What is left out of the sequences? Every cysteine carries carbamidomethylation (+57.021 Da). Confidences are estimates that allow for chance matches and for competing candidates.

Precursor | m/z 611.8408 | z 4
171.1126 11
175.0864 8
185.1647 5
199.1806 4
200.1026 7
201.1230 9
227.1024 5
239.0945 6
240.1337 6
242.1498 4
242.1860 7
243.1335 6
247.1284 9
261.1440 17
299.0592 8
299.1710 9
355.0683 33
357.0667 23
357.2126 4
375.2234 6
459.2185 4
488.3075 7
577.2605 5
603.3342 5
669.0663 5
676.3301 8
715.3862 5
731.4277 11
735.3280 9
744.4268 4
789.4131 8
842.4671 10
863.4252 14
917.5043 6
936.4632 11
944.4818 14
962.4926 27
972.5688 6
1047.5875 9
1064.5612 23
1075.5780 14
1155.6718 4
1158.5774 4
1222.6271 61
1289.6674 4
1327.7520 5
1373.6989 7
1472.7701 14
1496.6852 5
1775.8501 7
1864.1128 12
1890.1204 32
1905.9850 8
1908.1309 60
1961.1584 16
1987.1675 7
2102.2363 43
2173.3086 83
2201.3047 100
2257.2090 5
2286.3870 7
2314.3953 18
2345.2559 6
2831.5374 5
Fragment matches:
171.1126: b(2)
247.1284: y(2)
299.1710: b(3)
357.2126: y(3)-H2O
375.2234: y(3)
488.3075: y(4)
603.3342: y(5)
731.4277: y(6)
842.4671: y(7)-NH3
944.4818: y(16)-NH3++
972.5688: y(8)
1155.6718: b(11)
1289.6674: y(10)
1472.7701: b(13)
2257.2090: y(19)-NH3
2345.2559: y(20)
Sequences that fit:
1) VAQLKKSADTLW(+15.99)DIQKDLKDL [40%]

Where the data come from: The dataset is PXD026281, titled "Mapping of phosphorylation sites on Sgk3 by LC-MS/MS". The sample is from Homo sapiens. Sample conditions: strain: HEK 293T cells (expression host); material: purified recombinant Sgk3 protein; extract: GluC digest. Enzyme: Glu-C. Spectra were acquired on Q Exactive. The software merged each recognised isotope cluster into one peak at charge 1.